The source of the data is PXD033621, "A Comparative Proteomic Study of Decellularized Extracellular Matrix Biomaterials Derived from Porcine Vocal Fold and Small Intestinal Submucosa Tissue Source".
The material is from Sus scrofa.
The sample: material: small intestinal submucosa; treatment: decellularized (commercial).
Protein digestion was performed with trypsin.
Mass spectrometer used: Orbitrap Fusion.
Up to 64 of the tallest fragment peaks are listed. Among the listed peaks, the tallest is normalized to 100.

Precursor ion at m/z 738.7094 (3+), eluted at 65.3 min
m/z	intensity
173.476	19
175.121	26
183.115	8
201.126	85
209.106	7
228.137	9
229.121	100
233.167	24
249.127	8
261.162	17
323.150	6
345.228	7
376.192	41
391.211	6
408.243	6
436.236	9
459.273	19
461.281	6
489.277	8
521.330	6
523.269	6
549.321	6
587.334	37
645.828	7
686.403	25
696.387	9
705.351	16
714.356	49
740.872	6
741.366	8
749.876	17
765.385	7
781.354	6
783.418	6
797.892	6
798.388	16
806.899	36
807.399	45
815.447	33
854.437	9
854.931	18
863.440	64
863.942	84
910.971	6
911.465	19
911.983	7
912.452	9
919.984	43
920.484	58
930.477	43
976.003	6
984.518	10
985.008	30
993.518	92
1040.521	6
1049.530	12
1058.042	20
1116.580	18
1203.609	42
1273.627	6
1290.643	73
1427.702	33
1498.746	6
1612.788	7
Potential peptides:
1. VEFLLNAHSSK[Carboxymethyl]DEVQNAVR (75%)
Measured neutral mass: 2213.106 Da
Peak assignments: y1 at 175.121 | a2 at 201.126 | internal-AH at 209.106 | internal-LN at 228.137 | b2 at 229.121 | internal-FL-CO at 233.167 | internal-FL at 261.162 | internal-NAH at 323.150 | y3 at 345.228 | b3 at 376.192 | internal-LNAH at 436.236 | y4 at 459.273 | a4 at 461.281 | b4 at 489.277 | y5 at 587.334 | y11++ at 645.828 | y6 at 686.403 | y12-H2O++ at 705.351 | y12++ at 714.356 | y13-H2O++ at 740.872 | y13-NH3++ at 741.366 | y13++ at 749.876 | y14-H2O++ at 797.892 | y14-NH3++ at 798.388 | y14++ at 806.899 | y14++ iso1 at 807.399 | y7 at 815.447 | y15-H2O++ at 854.437 | y15-NH3++ at 854.931 | y15++ at 863.440 | y15++ iso1 at 863.942 | y16-H2O++ at 910.971 | y16-NH3++ at 911.465 | y16++ at 919.984 | y16++ iso1 at 920.484 | y8 at 930.477 | y17-H2O++ at 984.518 | y17-NH3++ at 985.008 | y17++ at 993.518 | y18-NH3++ at 1049.530 | y18++ at 1058.042 | y9 at 1116.580 | y10 at 1203.609 | y11-NH3 at 1273.627 | y11 at 1290.643 | y12 at 1427.702 | y13 at 1498.746 | y14 at 1612.788